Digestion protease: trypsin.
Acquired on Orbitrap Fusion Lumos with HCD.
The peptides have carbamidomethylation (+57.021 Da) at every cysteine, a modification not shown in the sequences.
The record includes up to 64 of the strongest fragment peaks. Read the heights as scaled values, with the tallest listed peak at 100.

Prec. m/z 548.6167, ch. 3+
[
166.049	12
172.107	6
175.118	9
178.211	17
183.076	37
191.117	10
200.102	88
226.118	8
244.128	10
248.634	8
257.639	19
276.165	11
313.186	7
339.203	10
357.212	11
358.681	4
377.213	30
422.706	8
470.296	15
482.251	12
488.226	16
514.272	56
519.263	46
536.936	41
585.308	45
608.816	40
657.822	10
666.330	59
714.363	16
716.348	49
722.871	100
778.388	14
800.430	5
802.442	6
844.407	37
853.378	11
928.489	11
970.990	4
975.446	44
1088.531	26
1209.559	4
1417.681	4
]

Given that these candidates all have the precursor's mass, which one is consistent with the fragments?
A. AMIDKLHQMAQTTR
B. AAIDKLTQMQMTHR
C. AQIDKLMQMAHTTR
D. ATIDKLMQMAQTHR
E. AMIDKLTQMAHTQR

The answer is C.

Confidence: 0.99
Ion assignments: 722.871 is y12++; 200.102 is b2+; 666.330 is y11++; 514.272 is y4+; 716.348 is y6+; 585.308 is y5+; 975.446 is y8+; 608.816 is y10++; 183.076 is b2-NH3+; 844.407 is y7+; 377.213 is y3+; 1088.531 is y9+; 257.639 is y4++; 714.363 is y12-NH3++; 488.226 is y8++; 470.296 is int(IDKL); 778.388 is y13-NH3++; 482.251 is y12+++; 357.212 is int(IDK); 276.165 is y2+; 928.489 is b8+; 244.128 is int(DK); 657.822 is y11-NH3++; 175.118 is y1+; 248.634 is y4-H2O++; 422.706 is y7++; 313.186 is b3+; 172.107 is a2+; 800.430 is b7+; 358.681 is y6++